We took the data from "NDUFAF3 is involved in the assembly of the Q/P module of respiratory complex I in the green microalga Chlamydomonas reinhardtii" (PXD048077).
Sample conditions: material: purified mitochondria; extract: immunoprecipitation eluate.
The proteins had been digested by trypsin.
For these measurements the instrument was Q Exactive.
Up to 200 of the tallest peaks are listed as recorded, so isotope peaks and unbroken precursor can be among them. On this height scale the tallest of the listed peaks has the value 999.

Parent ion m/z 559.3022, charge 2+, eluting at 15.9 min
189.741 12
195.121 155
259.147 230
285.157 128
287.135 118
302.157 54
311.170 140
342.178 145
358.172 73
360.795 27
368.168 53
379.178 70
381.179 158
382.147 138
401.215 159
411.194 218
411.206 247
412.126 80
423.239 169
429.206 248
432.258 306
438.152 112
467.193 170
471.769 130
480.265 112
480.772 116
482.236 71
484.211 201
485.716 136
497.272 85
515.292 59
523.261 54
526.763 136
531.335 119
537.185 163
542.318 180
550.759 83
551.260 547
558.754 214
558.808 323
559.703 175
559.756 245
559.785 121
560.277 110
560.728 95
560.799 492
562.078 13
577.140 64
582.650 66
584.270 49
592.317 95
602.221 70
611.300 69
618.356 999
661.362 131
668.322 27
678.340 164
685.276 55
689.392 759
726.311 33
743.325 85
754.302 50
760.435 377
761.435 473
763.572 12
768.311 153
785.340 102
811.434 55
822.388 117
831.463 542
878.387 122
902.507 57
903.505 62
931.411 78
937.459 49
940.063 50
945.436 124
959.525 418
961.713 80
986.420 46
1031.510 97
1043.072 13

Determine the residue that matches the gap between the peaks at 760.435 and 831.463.
The distance between the peaks is 71.028, which fits the residue mass of alanine (A), 71.037.

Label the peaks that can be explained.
[(432.258, "y(4)"), (531.335, "y(5) +V"), (618.356, "y(6) +S"), (689.392, "y(7) +A"), (760.435, "y(8) +A"), (831.463, "y(9) +A"), (902.507, "y(10) +A"), (959.525, "y(11) +G"), (480.265, "y(11)++"), (287.135, "b(4)"), (358.172, "b(5) +A"), (429.206, "b(6) +A"), (411.194, "b(6)-H2O"), (482.236, "b(7)-H2O"), (401.215, "a(6)"), (285.157, "AAAA internal"), (903.505, "y(10) iso1")]

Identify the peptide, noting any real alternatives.
SAGAAAASVASVR [near certain, 99%]